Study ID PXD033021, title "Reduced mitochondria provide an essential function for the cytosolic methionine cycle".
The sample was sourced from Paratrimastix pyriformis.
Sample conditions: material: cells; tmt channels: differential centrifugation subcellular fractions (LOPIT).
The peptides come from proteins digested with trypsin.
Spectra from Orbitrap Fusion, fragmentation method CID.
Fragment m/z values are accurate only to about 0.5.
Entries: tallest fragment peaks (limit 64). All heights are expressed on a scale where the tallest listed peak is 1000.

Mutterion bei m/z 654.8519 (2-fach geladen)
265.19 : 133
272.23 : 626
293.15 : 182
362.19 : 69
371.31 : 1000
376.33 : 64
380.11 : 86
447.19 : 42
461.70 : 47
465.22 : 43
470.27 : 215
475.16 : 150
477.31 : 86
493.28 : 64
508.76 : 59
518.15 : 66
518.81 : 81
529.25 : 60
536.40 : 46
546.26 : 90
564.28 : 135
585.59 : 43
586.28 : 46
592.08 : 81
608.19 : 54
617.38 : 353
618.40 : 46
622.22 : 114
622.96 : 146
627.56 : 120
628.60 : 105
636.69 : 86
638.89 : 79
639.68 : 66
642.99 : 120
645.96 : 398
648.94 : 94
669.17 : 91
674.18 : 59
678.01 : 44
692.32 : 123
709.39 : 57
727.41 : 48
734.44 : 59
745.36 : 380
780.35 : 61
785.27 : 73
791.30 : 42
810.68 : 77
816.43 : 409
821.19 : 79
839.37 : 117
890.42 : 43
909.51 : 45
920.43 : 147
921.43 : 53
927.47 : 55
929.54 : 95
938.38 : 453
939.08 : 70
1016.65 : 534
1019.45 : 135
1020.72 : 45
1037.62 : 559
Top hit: YESLAQFVVPR (prob. 99%)
PTMs: none
Bonds covered: 8 of 10
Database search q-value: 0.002
Source protein: V-type proton ATPase subunit C (PAPYR_2569, A0ABQ8USQ3)
Location: 193-203
Protein's organism: Paratrimastix pyriformis
Measured neutral mass: 1307.689 Da
Assigned peaks:
265.19 : 133 = a2
272.23 : 626 = y2
293.15 : 182 = b2
362.19 : 69 = b3-H2O
371.31 : 1000 = y3
376.33 : 64 = none
380.11 : 86 = b3
447.19 : 42 = none
461.70 : 47 = none
465.22 : 43 = a4
470.27 : 215 = y4
475.16 : 150 = b4-H2O
477.31 : 86 = none
493.28 : 64 = b4
508.76 : 59 = y9(2+)
518.15 : 66 = none
518.81 : 81 = none
529.25 : 60 = none
536.40 : 46 = none
546.26 : 90 = b5-H2O
564.28 : 135 = b5
585.59 : 43 = none
586.28 : 46 = none
592.08 : 81 = none
608.19 : 54 = none
617.38 : 353 = y5
618.40 : 46 = y5 13C
622.22 : 114 = none
622.96 : 146 = none
627.56 : 120 = none
628.60 : 105 = none
636.69 : 86 = none
638.89 : 79 = none
639.68 : 66 = none
642.99 : 120 = none
645.96 : 398 = parent-H2O(2+)
648.94 : 94 = none
669.17 : 91 = none
674.18 : 59 = none
678.01 : 44 = none
692.32 : 123 = b6
709.39 : 57 = none
727.41 : 48 = y6-H2O
734.44 : 59 = none
745.36 : 380 = y6
780.35 : 61 = none
785.27 : 73 = none
791.30 : 42 = none
810.68 : 77 = none
816.43 : 409 = y7
821.19 : 79 = none
839.37 : 117 = b7
890.42 : 43 = none
909.51 : 45 = none
920.43 : 147 = b8-H2O
921.43 : 53 = none
927.47 : 55 = none
929.54 : 95 = y8
938.38 : 453 = b8
939.08 : 70 = none
1016.65 : 534 = y9
1019.45 : 135 = b9-H2O
1020.72 : 45 = none
1037.62 : 559 = b9